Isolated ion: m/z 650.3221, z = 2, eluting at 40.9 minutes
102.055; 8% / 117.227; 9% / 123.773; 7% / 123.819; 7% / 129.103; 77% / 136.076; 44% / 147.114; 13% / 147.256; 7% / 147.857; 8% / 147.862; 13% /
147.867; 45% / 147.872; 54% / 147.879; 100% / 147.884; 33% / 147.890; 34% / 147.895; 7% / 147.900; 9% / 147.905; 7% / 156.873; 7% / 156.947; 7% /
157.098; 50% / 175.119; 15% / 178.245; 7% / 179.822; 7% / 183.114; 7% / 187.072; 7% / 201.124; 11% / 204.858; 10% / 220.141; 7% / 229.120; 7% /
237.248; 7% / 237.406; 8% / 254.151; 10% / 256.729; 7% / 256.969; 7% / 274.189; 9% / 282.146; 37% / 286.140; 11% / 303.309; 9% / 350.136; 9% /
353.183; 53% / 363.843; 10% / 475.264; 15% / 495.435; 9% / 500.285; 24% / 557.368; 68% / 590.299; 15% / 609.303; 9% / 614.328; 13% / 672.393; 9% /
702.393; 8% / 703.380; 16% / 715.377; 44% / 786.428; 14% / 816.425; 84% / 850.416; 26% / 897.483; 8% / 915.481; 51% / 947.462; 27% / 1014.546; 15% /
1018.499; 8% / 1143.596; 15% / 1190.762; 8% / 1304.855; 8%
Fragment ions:
175.119	y1
274.189	y2
500.285	y4
614.328	y5
715.377	y6
816.425	y7
947.462	y8
1018.499	y9
282.146	b3
353.183	b4
254.151	a3
102.055	immonium E
First choice: (-17.03)-QAVAMTTNPEVR (high)
Modifications: cyclisation to pyroglutamate on the N-terminus
Chemical formula: C54H90N16O19S
Monoisotopic mass: 1298.6289 Da
Bond coverage: 8 of 11
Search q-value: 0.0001
Species: Nitratidesulfovibrio vulgaris
Observed mass: 1298.630 Da
Order not fixed by the main ion series: Q1-V3, P9-E10
Likely interfering peptide: GVEVENDPSLLK [z=2] - y1 147.114, b2 157.098, b3 286.140, y5 557.368, y6 672.393, y8 915.481, y9 1014.546, y10 1143.596

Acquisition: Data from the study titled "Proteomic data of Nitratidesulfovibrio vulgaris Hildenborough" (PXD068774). Sample organism: Nitratidesulfovibrio vulgaris str. Hildenborough. Sample details: strain: Hildenborough DSM 644; material: whole cell pellet; treatment: no sulfamethoxazole; dose: 0 µM; medium: hydrogen, acetate, sulfate; time: day 31, late stationary phase; extract: tryptic digest of crude extract. Proteolytic enzyme: trypsin. Spectra from Orbitrap Fusion, fragmentation method HCD.